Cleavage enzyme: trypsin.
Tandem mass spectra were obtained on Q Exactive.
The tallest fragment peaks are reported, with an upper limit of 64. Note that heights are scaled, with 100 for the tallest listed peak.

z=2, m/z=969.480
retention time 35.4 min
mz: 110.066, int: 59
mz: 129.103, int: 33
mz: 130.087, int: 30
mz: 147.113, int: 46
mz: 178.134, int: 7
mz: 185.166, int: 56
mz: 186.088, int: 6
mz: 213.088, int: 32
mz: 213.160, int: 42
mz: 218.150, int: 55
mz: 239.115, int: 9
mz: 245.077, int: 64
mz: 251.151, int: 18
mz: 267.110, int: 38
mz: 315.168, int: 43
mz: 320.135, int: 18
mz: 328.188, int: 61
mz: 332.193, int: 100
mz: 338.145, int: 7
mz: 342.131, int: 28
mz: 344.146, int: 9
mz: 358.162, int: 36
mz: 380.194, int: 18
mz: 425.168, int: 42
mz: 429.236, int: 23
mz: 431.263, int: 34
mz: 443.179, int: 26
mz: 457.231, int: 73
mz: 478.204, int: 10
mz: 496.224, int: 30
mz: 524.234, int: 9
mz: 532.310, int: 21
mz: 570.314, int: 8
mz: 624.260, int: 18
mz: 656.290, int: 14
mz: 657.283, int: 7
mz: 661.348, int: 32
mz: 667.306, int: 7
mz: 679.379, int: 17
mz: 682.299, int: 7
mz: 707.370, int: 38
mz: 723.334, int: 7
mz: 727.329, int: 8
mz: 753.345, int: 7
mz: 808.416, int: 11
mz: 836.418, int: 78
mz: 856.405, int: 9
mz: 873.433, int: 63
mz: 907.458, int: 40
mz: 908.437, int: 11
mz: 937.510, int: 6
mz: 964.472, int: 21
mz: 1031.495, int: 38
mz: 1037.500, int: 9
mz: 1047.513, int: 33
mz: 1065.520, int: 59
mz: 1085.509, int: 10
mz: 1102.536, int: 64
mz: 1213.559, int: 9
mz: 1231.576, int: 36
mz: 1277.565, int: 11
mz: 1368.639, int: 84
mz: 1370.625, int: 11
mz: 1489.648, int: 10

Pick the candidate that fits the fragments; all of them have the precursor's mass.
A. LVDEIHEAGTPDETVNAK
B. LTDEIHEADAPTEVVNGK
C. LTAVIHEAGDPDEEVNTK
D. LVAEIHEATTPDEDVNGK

The answer is A. Matching the b and y ions to the spectrum gives 20 for A, 1 for B, 1 for C and 2 for D.

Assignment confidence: near certain, 99%
Labelled peaks:
| m/z | ion |
|---|---|
| 147.11 | y1 |
| 218.15 | y2 |
| 332.19 | y3 |
| 431.26 | y4 |
| 532.31 | y5 |
| 661.35 | y6 |
| 873.43 | y8 |
| 1031.50 | y10 |
| 1102.54 | y11 |
| 1231.58 | y12 |
| 1368.64 | y13 |
| 213.16 | b2 |
| 328.19 | b3 |
| 457.23 | b4 |
| 570.31 | b5 |
| 707.37 | b6 |
| 836.42 | b7 |
| 907.46 | b8 |
| 964.47 | b9 |
| 1065.52 | b10 |
| 129.10 | y1-H2O |
| 130.09 | y1-NH3 |
| 315.17 | y3-NH3 |
| 856.41 | y8-NH3 |
| 1085.51 | y11-NH3 |
| 1213.56 | y12-H2O |
| 1047.51 | b10-H2O |
| 185.17 | a2 |
| 429.24 | a4 |
| 679.38 | a6 |
| 808.42 | a7 |
| 186.09 | internal NA |
| 213.09 | internal PD |
| 239.12 | internal HE-CO |
| 245.08 | internal DE |
| 251.15 | internal IH |
| 267.11 | internal HE |
| 320.14 | internal HEA-H2O |
| 338.15 | internal HEA |
| 342.13 | internal PDE |
| 344.15 | internal VDE |
| 358.16 | internal DEI |
| 380.19 | internal EIH |
| 443.18 | internal TPDE |
| 656.29 | internal PDETVN |